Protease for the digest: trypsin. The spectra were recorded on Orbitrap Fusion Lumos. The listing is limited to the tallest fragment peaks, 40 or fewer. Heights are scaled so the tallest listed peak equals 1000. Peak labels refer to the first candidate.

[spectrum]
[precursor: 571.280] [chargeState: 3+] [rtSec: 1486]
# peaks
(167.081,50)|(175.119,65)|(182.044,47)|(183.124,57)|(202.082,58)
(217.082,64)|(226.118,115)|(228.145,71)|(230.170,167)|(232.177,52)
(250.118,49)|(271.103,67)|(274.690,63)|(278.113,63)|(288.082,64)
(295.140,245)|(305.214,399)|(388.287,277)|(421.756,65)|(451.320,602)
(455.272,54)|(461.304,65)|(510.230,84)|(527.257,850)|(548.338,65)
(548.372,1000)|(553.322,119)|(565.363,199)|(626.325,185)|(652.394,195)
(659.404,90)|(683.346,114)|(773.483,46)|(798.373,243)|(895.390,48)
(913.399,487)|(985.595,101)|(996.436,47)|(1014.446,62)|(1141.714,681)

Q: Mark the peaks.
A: 202.082 internal SN, 228.145 b2, 288.082 internal GDD, 305.214 cleaved tag, 451.320 y1, 510.230 b5-NH3, 527.257 b5, 548.338 y2-NH3, 565.363 y2, 626.325 b6, 652.394 y3, 683.346 b7, 798.373 b8, 895.390 b9-H2O, 913.399 b9, 996.436 b10-CH4SO

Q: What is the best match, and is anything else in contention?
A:
1. RAPSDVGDDM(ox)SNK(tmtpro) (99%)

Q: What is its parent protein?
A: Syndecan-4 (Sdc4, O35988), residues 116 to 128.